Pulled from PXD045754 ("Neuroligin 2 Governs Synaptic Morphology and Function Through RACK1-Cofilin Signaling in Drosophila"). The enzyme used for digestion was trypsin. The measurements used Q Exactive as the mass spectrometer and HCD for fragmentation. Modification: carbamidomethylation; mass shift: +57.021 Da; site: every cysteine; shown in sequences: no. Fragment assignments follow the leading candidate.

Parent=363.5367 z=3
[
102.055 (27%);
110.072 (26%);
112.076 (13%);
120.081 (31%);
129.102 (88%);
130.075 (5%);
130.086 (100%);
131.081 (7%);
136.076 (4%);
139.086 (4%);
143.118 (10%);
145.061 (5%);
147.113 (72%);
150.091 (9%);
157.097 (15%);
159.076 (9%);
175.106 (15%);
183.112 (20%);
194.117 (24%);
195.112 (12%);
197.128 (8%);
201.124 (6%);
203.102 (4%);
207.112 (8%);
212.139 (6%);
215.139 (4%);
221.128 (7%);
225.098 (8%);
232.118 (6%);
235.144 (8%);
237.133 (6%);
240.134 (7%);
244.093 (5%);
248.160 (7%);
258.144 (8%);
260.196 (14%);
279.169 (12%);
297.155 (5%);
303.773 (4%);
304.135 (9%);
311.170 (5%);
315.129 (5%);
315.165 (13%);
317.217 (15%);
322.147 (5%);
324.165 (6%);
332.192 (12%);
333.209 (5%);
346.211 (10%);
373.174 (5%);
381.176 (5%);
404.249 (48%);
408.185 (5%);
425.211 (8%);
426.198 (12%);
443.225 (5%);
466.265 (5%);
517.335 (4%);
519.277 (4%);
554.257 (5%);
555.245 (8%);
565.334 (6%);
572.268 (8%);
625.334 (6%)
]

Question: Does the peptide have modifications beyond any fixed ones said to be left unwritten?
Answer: Negative.

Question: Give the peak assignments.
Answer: imm E at 102.055, y1-H2O at 129.102, y1-NH3 at 130.086, int SG at 145.061, y1 at 147.113, b2-NH3 at 183.112, y4-NH3^2+ at 194.117, int IS at 201.124, int ISG-H2O at 240.134, int DQ at 244.093, int ISG at 258.144, y2 at 260.196, b3-H2O at 297.155, int ADQ at 315.129, b3 at 315.165, y3 at 317.217, y4 at 404.249, b4-H2O at 425.211, b4-NH3 at 426.198, b4 at 443.225, y5 at 517.335, b5-H2O at 554.257, b5-NH3 at 555.245, b5 at 572.268

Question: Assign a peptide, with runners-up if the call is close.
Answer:
1. KADQEISGLK (confident, 99%)

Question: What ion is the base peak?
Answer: You are looking at y1-NH3 at m/z 130.086, which corresponds to the last residue (K), charge 1+ after loss of ammonia.

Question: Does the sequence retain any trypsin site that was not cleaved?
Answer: The peptide has 1, after K1.

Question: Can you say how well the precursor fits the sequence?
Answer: From the calculated m/z, 363.5364, an error of +0.9 ppm follows.